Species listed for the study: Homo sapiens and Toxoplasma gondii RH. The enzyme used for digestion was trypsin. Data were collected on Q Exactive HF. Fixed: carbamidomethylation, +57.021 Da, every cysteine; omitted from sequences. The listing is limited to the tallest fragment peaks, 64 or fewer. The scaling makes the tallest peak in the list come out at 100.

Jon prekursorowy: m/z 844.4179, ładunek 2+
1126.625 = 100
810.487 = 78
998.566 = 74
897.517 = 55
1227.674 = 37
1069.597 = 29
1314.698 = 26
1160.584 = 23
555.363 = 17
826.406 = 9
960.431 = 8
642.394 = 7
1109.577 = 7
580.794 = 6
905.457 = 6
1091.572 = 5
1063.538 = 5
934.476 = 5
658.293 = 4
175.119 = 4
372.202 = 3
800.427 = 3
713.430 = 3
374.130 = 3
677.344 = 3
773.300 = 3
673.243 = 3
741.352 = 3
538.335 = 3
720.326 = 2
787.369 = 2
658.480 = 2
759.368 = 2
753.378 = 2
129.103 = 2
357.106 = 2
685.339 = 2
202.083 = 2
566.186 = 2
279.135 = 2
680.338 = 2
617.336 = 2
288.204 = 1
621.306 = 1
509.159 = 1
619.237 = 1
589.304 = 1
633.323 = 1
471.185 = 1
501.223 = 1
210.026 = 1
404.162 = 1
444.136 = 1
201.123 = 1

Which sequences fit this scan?
1) NSGDSTGATSPASPGLLR (almost certain)

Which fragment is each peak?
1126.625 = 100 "y12"
810.487 = 78 "y8"
998.566 = 74 "y10"
897.517 = 55 "y9"
1227.674 = 37 "y13"
1069.597 = 29 "y11"
1314.698 = 26 "y14"
1160.584 = 23 "?"
555.363 = 17 "y5"
826.406 = 9 "?"
960.431 = 8 "?"
642.394 = 7 "y6"
1109.577 = 7 "?"
580.794 = 6 "?"
905.457 = 6 "?"
1091.572 = 5 "?"
1063.538 = 5 "?"
934.476 = 5 "?"
658.293 = 4 "?"
175.119 = 4 "y1"
372.202 = 3 "?"
800.427 = 3 "?"
713.430 = 3 "y7"
374.130 = 3 "b4"
677.344 = 3 "?"
773.300 = 3 "?"
673.243 = 3 "b8-NH3"
741.352 = 3 "?"
538.335 = 3 "y5-NH3"
720.326 = 2 "?"
787.369 = 2 "?"
658.480 = 2 "?"
759.368 = 2 "?"
753.378 = 2 "?"
129.103 = 2 "?"
357.106 = 2 "b4-NH3"
685.339 = 2 "?"
202.083 = 2 "b2"
566.186 = 2 "?"
279.135 = 2 "?"
680.338 = 2 "?"
617.336 = 2 "?"
288.204 = 1 "y2"
621.306 = 1 "?"
509.159 = 1 "?"
619.237 = 1 "b7"
589.304 = 1 "?"
633.323 = 1 "?"
471.185 = 1 "?"
501.223 = 1 "?"
210.026 = 1 "?"
404.162 = 1 "?"
444.136 = 1 "b5-NH3"
201.123 = 1 "?"

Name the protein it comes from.
P-type Cu(+) transporter (TGRH88_051340, A0A7J6JYA0, Toxoplasma gondii), residues 1137 to 1154 (not unique: other genes encoding it, 2).

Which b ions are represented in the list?
b2, b4 and b7.

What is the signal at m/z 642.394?
That peak, m/z 642.394, is y6: the last 6 residues (SPGLLR), charge 1+.

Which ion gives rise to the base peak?
That peak, m/z 1126.625, is y12: the last 12 residues (GATSPASPGLLR), charge 1+.